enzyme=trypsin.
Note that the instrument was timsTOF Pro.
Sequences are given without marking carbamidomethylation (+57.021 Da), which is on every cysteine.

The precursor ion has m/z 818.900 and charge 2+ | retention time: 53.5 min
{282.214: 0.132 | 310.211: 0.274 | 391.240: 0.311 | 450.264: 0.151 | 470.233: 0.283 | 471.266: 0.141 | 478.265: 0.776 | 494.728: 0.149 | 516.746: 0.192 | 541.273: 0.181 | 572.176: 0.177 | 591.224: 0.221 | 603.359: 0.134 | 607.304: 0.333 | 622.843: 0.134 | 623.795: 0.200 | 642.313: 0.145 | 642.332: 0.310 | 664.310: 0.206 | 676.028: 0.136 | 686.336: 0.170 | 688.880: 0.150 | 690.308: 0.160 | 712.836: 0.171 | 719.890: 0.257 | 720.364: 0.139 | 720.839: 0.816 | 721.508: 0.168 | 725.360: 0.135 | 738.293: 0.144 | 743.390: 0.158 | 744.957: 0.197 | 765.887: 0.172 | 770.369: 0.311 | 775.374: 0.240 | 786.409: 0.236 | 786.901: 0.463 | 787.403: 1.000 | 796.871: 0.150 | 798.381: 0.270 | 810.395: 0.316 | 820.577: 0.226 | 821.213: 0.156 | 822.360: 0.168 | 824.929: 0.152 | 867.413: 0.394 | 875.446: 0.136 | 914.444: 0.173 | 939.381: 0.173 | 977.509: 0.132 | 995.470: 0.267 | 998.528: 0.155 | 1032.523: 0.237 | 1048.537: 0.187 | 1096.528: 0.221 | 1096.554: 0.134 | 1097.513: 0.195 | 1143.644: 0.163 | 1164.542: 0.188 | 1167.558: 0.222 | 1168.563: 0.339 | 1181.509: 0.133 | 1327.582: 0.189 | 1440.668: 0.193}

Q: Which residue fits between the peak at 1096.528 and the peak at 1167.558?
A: Taking the difference yields 71.030, in agreement with alanine (A), residue mass 71.037.

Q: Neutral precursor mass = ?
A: Neutral mass = 2 × (m/z − 1.00728) = 1635.785 Da.

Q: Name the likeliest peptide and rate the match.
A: PVICATQM[Oxidation]LESMIK, probability 99%

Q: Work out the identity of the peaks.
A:
y3	391.240
y4	478.265
y5	607.304
y7	867.413
y8	995.470
y9	1096.528
y10	1167.558
y11	1327.582
y11++	664.310
y12	1440.668
y12++	720.839
y13++	770.369
b3	310.211
b4	470.233
b5	541.273
b6	642.332
y9-CH4SO	1032.523
a3	282.214
p-CH4SO++	786.901
p-NH3++	810.395

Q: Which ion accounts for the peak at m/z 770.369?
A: The identity of the m/z 770.369 peak is y13++: the last 13 residues (VICATQMLESMIK), charge 2+.

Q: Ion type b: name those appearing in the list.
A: b3, b4, b5 and b6.